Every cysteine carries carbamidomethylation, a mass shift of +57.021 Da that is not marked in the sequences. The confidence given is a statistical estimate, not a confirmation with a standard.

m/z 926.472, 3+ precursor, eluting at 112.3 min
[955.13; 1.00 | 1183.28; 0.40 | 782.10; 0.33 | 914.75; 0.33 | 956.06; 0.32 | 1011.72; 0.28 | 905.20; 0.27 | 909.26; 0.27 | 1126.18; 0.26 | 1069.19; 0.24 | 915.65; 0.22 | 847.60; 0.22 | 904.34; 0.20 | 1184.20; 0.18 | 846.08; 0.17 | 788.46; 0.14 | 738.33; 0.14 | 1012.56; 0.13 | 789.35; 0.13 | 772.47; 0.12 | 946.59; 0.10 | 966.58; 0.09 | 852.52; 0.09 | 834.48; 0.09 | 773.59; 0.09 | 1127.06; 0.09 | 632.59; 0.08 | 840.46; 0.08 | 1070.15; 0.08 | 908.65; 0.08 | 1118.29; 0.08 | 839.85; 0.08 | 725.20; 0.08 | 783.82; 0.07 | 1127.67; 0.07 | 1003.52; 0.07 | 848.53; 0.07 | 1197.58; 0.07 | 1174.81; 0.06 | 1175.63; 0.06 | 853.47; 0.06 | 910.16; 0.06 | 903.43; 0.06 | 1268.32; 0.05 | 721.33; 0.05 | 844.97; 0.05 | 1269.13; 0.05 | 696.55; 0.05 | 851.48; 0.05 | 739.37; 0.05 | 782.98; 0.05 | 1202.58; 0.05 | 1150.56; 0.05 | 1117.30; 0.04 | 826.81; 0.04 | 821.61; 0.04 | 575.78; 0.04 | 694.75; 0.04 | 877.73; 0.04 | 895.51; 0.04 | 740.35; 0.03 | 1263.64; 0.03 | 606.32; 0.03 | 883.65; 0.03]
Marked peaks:
y13++: 632.59
y15++: 696.55
y16++: 725.20
b7-H2O: 738.33
y8: 772.47
y17++: 782.10
y26+++: 846.08
y18++: 847.60
b8-H2O: 851.48
b8-NH3: 852.52
b8-NH3 isotope: 853.47
y19++: 904.34
y20++: 955.13
y10: 966.58
y21++: 1011.72
y22++: 1069.19
y23++: 1126.18
y12: 1150.56
y24++: 1183.28
b11-H2O: 1197.58
y13: 1263.64
y26++: 1268.32
Best hit: ELGLNNDITNMNGGAIALGHPLAASGTR (confident)
Modifications: none; Calculated monoisotopic mass: 2776.3926 Da; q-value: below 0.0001; Observed mass: 2776.394 Da; Stretches of unproven order: E1-L2, G3-L4, G14-A15, A17-L18, G19-H20, P21-R28

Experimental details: The sample analysed here came from Magallana gigas. Recorded for this sample: material: gill mitochondria; extract: phosphoprotein-enriched mitochondrial proteins. Proteolytic enzyme: trypsin. The data were collected using CID fragmentation. MS2 resolution: low (0.5 m/z tolerance).